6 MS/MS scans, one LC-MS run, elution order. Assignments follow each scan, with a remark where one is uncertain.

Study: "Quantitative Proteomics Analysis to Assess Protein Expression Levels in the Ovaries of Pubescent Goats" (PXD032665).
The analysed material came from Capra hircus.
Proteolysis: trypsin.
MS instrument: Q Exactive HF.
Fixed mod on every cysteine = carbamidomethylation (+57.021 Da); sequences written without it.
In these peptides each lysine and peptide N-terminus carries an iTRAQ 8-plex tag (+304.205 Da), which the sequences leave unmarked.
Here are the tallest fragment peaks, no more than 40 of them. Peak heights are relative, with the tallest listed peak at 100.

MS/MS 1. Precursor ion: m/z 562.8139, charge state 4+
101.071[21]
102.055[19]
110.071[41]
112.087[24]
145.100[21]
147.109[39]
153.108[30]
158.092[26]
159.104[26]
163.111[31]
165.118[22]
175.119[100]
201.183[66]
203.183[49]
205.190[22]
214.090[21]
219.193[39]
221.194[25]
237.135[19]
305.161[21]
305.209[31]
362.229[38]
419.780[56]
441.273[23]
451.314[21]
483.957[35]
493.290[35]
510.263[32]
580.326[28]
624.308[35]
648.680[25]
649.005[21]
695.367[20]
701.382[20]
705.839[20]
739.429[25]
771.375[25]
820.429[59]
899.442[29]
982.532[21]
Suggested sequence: TKPREEQFNSTFR
Posterior probability: 0.99
Explained peaks: y1 (175.12), y4 (510.26), y5 (624.31), y6 (771.38), y7 (899.44), y11^2 (705.84), b2^2 (419.78), b7^2 (739.43), b7^3 (493.29), b9^3 (580.33), y1-17 (158.09), y2-17 (305.16), Imm-Q (101.07), Imm-E (102.06), Imm-R-17 (112.09), whole tag (305.21)

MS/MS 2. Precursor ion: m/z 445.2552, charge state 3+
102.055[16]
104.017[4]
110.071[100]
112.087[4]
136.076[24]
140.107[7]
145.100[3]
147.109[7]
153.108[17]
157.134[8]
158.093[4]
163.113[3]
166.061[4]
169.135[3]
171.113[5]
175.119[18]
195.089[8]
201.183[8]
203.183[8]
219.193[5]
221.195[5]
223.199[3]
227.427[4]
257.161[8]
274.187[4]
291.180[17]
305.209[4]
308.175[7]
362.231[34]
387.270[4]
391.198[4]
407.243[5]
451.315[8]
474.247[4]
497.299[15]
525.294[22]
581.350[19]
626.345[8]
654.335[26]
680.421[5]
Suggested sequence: GYEVHGIVR
Posterior probability: 0.99
Explained peaks: y1 (175.12), y2 (274.19), y3 (387.27), y5 (581.35), y5^2 (291.18), y6 (680.42), b1 (362.23), b2 (525.29), b3 (654.34), b6^2 (474.25), y1-17 (158.09), y2-17 (257.16), a2 (497.30), a3 (626.35), internal GI (171.11), internal HG (195.09), Imm-E (102.06), Imm-H (110.07), Imm-R-17 (112.09), Imm-Y (136.08), whole tag (305.21)

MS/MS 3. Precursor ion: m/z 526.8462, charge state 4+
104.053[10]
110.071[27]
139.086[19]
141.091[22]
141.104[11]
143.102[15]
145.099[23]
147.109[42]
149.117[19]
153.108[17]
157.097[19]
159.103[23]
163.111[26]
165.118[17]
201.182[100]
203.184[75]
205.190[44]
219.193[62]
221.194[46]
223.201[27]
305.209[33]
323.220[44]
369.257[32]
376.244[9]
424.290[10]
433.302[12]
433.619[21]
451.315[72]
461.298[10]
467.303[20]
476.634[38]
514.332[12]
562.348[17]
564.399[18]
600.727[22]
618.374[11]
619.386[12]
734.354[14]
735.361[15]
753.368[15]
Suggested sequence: KKEELLK
Posterior probability: 0.40
Next best: KKEEILK [0.40]; KKEEIIK [0.20]
Explained peaks (best match): y1 (451.32), y2 (564.40), b1^2 (369.26), b3^3 (433.62), b4^3 (476.63), b5^3 (514.33), y1-18 (433.30), whole tag (305.21)

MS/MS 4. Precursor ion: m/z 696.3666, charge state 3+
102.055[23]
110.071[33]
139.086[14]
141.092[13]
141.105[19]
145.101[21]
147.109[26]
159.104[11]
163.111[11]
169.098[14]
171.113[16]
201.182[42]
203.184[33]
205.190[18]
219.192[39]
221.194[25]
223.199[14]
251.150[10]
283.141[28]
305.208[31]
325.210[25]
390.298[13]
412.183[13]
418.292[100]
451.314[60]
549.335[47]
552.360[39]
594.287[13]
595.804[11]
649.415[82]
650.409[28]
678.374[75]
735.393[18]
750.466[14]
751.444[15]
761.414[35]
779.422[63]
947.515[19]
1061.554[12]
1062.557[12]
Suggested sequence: LMETPANEM[Oxidation]TPTK
Posterior probability: 0.99
Explained peaks: y1 (451.31), y2 (552.36), y3 (649.42), y3^2 (325.21), y4 (750.47), b1 (418.29), b2 (549.34), b3 (678.37), b4 (779.42), b6 (947.52), b7 (1061.55), b4-18 (761.41), a1 (390.30), internal PA (169.10), internal PANE (412.18), Imm-E (102.06), whole tag (305.21), b7 13C (1062.56)

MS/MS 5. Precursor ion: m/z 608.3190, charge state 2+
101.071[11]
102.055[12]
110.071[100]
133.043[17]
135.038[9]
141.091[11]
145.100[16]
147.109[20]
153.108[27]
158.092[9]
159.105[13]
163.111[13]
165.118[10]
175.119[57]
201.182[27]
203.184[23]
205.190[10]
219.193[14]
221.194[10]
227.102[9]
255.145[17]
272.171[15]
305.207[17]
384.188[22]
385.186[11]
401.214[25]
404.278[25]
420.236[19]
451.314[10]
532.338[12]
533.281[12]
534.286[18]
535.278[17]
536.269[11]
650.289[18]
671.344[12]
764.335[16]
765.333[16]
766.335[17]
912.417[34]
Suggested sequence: SFFEPER
Posterior probability: 0.90
Explained peaks: y1 (175.12), y3 (401.21), y1-17 (158.09), y3-17 (384.19), Imm-E (102.06)

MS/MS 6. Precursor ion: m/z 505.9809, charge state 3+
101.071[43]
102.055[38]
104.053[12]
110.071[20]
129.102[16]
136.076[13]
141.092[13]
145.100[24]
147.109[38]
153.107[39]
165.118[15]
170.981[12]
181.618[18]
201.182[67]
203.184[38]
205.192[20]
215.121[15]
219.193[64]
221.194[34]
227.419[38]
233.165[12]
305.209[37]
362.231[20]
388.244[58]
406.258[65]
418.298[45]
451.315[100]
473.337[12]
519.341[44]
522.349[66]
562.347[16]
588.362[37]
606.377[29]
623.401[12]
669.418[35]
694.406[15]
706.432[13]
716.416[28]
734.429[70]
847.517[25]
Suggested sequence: TISQLFAK
Posterior probability: 0.99
Explained peaks: y1 (451.32), y2 (522.35), y3 (669.42), b1 (406.26), b2 (519.34), b3 (606.38), b4 (734.43), b5 (847.52), b3-18 (588.36), b4-18 (716.42), a4 (706.43), Imm-Q (101.07), whole tag (305.21)